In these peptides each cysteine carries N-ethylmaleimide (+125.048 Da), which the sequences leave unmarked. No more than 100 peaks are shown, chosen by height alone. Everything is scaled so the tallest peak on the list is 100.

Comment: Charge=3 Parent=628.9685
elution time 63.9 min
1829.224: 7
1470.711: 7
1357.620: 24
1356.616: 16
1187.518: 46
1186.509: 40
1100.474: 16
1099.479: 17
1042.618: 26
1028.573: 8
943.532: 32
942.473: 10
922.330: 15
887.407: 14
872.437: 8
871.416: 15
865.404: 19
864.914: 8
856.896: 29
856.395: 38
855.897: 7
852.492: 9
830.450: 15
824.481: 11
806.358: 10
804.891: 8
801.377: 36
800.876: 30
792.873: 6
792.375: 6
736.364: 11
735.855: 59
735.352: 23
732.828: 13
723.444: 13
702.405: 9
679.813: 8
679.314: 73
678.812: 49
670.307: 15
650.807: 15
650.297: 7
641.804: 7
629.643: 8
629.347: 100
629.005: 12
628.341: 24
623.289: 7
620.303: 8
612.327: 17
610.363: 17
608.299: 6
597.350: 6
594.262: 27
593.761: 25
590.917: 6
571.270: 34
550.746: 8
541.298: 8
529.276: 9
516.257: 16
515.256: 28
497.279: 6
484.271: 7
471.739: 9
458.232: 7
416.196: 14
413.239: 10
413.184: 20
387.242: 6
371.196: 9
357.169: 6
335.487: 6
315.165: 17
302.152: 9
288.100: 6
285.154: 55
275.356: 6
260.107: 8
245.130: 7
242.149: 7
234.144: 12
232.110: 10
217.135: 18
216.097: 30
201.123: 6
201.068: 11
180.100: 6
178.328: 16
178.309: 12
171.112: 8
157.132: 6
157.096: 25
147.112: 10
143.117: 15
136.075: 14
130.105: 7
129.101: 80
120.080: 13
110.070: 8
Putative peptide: GVQMIGLSCNELGSHSK - 99%
PTMs: only the fixed ones; Formula: C78H129N23O27S2; Calculated monoisotopic mass: 1883.8870 Da; Mass error: -1.7 ppm; Share of listed intensity explained: 49%; Cleavages seen: 13 of 16; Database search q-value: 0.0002; Neutral mass: 1883.884 Da; Order taken from the database: G1-V2, N10-L12
Interpreted peaks: {"129.101": "a2", "679.314": "y12++ isotope", "285.154": "b3", "678.812": "y12++", "1187.518": "y10 isotope", "1186.509": "y10", "856.395": "y15-NH3++", "801.377": "y14++ isotope", "800.876": "y14++", "856.896": "y15-NH3++ isotope", "515.256": "y5", "594.262": "y10++ isotope", "157.096": "b2", "593.761": "y10++", "1357.620": "y12 isotope", "735.352": "y13++", "1099.479": "y9", "516.257": "y5 isotope", "1356.616": "y12", "1100.474": "y9 isotope", "871.416": "y8", "670.307": "y12-NH3++", "416.196": "b4", "234.144": "y2", "147.112": "y1", "302.152": "internal MIG", "371.196": "y3", "529.276": "b5", "864.914": "y15++", "679.813": "y12++ 2nd isotope", "110.070": "imm(H)", "855.897": "y15-H2O++", "130.105": "a2 isotope", "650.297": "y11++", "623.289": "p-NH3+++", "458.232": "y4"}

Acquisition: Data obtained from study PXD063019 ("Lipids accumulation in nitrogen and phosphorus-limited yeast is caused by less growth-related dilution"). The study covers Yarrowia lipolytica and Rhodotorula toruloides. Enzyme: trypsin. Note that fragmentation was by HCD.